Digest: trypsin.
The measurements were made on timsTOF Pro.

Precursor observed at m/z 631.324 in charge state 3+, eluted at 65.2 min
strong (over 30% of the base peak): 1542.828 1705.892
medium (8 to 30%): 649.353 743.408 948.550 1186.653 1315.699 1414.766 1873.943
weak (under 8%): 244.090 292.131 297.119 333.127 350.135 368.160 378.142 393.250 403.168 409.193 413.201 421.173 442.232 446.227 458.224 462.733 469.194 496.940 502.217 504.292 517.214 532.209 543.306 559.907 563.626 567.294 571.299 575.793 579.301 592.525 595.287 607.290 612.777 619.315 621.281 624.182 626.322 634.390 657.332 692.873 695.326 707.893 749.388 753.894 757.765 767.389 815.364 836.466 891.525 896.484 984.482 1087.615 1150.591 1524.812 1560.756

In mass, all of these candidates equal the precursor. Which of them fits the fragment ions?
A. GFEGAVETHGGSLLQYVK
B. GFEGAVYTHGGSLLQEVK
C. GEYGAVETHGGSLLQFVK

Choose C, GEYGAVETHGGSLLQFVK. b and y ions with a match: 0 for A, 0 for B and 13 for C.

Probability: 99%
Explained peaks: int. YGA = 292.131, b3+ = 350.135, y3+ = 393.250, int. EYGA = 421.173, y10++ = 543.306, y5+ = 634.390, y12-H2O++ = 649.353, y13++ = 707.893, y14++ = 743.408, y8+ = 891.525, y9+ = 948.550, y11+ = 1186.653, y12+ = 1315.699, y13+ = 1414.766, y15-H2O+ = 1524.812, y15+ = 1542.828, y16+ = 1705.892